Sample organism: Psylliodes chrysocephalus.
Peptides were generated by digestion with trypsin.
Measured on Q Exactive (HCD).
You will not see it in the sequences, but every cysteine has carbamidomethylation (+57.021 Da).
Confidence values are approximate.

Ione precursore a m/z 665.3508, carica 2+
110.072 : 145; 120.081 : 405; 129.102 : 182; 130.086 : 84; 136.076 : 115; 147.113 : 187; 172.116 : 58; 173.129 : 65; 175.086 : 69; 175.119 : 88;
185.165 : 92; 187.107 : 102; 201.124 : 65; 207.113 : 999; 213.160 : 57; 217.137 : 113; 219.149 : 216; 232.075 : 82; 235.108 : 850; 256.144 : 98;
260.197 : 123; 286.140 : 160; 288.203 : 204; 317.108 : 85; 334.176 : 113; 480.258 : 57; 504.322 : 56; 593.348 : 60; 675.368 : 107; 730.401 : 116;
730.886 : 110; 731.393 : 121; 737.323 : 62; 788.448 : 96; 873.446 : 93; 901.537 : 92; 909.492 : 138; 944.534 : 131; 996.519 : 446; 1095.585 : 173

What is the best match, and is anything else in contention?
SFVSGSNFMIIK
Probability correct: 0.99

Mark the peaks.
120.081: imm. F
129.102: y1-H2O
130.086: y1-NH3
147.113: y1
187.107: int(VS)
207.113: a2
235.108: b2
260.197: y2
334.176: b3
504.322: y4
909.492: y8
996.519: y9
1095.585: y10
Likely interfering peptide: DGLVTLHLAFSR, 2+, precursor 664.87. Ions: y1 175.119, b3 286.140, y4 480.258, y6 730.401, y8 944.534